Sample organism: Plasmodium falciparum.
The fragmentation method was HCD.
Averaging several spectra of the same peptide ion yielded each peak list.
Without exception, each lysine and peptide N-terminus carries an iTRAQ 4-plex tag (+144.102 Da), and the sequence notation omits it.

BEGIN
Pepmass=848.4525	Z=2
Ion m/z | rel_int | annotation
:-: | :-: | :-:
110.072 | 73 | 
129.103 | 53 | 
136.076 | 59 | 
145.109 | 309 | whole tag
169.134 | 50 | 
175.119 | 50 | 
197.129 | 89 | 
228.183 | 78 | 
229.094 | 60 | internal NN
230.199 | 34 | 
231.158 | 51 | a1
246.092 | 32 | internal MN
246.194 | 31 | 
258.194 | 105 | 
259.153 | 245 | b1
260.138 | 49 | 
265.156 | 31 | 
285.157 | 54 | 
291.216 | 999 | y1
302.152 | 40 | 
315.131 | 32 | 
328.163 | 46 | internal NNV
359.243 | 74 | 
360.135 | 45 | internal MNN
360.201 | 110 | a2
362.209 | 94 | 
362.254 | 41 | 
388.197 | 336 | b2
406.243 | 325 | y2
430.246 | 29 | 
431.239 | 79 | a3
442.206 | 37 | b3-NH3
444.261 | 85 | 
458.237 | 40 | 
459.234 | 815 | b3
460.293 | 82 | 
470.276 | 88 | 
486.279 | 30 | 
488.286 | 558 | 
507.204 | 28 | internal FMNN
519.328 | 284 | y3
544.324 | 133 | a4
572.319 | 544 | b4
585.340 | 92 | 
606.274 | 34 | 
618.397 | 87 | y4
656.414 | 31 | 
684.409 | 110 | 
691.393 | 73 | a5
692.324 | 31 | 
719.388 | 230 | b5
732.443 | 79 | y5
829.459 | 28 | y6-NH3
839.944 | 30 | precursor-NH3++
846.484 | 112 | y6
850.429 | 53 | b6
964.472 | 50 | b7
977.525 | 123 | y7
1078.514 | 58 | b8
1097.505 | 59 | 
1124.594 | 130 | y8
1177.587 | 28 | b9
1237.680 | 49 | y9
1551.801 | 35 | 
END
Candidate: NEALFMNNVIDK [99%]
PTMs: only the fixed ones; Chemical formula: C69[13C]6H122N18[15N]2O22S; Calculated mass: 1694.8905 Da; Intensity explained: 71%; Residues the ladder does not order: none